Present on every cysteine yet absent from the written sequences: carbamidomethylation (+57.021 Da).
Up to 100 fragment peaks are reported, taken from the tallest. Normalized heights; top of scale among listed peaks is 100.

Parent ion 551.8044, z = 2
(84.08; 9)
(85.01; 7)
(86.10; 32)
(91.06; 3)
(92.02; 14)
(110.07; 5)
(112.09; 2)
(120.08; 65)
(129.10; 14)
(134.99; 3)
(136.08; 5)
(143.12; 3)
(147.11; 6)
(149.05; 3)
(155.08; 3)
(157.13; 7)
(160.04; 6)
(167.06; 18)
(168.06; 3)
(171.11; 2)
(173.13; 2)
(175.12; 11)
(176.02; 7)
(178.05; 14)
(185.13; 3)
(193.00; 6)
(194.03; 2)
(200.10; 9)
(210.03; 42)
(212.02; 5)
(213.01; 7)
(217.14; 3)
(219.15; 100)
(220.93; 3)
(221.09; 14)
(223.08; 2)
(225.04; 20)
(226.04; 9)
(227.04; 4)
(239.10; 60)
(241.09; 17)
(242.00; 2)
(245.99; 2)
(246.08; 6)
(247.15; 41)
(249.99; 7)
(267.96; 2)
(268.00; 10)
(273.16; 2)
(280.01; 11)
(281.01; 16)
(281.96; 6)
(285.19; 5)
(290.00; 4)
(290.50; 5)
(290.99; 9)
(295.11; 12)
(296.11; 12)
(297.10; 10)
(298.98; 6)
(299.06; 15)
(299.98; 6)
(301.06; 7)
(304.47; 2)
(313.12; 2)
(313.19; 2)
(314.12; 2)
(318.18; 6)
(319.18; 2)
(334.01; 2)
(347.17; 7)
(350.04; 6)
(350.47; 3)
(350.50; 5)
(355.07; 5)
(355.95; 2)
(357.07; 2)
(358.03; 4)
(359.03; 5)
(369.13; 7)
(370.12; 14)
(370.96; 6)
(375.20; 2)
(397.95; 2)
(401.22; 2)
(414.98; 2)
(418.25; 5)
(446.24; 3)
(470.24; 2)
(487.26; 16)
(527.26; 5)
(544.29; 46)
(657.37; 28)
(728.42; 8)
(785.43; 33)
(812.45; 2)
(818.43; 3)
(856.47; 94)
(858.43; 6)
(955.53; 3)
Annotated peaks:
| m/z | ion |
|---|---|
| 86.10 | L/I immonium |
| 112.09 | R-NH3 immonium |
| 120.08 | F immonium |
| 143.12 | int VA-CO |
| 155.08 | int GP |
| 157.13 | int AL-CO |
| 171.11 | int VA |
| 175.12 | y1 |
| 185.13 | int AL |
| 200.10 | int AGA |
| 219.15 | a2 |
| 247.15 | b2 |
| 313.19 | int AGAL |
| 318.18 | b3 |
| 375.20 | b4 |
| 418.25 | a5 |
| 446.24 | b5 |
| 470.24 | y4-NH3 |
| 487.26 | y4 |
| 527.26 | y5-NH3 |
| 544.29 | y5 |
| 657.37 | y6 |
| 728.42 | y7 |
| 785.43 | y8 |
| 856.47 | y9 |
| 955.53 | y10 |
Possible peptides:
* FVAGALGPTNR | 90%
* FVAGAIGPTNR | 10%
Modifications: none; Formula: C49H79N15O14; Theoretical neutral mass: 1101.5931 Da; Precursor mass error: +1.0 ppm; Intensity explained: 49%; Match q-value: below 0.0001; Stretches of unproven order: P8-N10

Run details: Digestion protease: trypsin. Measurements were performed with Q Exactive as the instrument.